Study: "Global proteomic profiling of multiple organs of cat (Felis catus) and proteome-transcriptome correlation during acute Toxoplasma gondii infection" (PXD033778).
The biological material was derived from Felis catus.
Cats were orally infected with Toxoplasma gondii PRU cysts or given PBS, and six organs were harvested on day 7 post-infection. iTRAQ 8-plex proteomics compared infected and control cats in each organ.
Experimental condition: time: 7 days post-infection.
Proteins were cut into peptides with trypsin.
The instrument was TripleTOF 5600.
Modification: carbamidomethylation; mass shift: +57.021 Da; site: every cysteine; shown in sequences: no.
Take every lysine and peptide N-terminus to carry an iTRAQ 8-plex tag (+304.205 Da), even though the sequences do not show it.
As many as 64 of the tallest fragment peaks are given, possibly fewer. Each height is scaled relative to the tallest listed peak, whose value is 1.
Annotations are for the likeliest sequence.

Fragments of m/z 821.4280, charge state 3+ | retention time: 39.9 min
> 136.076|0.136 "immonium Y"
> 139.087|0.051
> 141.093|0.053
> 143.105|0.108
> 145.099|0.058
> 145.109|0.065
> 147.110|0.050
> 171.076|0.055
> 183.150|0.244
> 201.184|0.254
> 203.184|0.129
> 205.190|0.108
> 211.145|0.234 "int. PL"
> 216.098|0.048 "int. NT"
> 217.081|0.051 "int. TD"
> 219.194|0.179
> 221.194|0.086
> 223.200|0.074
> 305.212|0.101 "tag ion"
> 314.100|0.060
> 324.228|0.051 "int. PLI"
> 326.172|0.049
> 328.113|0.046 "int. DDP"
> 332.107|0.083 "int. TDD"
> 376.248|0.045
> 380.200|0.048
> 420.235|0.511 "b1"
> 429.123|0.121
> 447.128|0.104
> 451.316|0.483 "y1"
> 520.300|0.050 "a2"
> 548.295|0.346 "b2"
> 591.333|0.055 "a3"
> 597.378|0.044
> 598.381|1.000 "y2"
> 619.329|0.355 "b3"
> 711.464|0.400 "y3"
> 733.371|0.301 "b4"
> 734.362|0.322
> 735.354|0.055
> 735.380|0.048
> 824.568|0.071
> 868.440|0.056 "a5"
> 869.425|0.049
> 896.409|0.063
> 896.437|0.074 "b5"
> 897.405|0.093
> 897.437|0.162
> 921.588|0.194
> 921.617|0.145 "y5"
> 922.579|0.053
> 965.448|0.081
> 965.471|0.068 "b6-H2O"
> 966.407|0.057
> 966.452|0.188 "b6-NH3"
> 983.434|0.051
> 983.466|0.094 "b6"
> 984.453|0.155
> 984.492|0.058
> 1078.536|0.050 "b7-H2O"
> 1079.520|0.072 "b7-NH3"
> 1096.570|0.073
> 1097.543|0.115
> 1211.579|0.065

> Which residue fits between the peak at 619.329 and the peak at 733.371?
A gap of 114.042 fits asparagine (N), residue mass 114.043.

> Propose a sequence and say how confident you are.
DQANYSLNTDDPLIFK - confident

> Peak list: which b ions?
b1, b2, b3, b4, b5 and b6.